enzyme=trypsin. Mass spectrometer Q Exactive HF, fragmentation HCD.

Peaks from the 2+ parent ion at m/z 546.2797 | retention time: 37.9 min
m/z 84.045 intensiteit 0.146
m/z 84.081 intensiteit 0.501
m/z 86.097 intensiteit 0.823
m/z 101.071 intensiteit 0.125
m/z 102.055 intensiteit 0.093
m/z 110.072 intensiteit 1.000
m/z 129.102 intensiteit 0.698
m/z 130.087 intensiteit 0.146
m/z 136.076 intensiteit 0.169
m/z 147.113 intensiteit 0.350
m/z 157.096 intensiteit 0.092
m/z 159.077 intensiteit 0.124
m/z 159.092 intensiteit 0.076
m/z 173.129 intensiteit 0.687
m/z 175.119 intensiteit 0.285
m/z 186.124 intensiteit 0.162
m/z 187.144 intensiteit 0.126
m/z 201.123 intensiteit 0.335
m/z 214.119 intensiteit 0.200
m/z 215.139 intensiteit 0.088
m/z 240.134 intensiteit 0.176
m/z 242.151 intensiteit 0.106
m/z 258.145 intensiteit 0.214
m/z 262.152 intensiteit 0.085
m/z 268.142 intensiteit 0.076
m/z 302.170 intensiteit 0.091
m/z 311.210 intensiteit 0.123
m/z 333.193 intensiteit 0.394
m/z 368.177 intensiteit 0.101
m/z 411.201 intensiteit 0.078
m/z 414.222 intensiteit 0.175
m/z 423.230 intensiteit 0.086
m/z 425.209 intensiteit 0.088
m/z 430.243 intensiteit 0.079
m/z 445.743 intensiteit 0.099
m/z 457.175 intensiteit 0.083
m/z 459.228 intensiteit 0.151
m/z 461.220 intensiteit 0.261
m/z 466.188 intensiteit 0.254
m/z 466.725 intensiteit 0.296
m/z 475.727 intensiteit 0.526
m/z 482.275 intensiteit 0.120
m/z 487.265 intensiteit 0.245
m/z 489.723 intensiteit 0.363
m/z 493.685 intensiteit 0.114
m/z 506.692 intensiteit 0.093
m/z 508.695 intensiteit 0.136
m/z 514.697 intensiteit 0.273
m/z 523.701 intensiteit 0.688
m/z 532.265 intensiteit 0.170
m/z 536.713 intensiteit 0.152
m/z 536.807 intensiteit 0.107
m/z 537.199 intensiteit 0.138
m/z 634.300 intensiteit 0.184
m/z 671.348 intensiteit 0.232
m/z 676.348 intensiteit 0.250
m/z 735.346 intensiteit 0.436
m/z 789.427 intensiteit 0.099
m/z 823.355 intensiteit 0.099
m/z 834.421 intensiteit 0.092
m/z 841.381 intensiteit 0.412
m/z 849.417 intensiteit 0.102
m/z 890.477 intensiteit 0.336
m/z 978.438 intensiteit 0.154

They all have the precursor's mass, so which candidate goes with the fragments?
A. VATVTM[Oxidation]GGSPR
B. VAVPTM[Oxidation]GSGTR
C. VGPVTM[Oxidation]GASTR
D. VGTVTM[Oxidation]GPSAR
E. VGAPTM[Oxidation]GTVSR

Candidate D.

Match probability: 99%
Peak identities: 129.102 a2, 157.096 b2, 175.119 y1, 240.134 b3-18, 258.145 b3, 302.170 int. TVT, 333.193 y3, 368.177 y7^2, 430.243 y4, 459.228 y9-18^2, 487.265 y5, 634.300 y6, 671.348 y7-64, 735.346 y7, 834.421 y8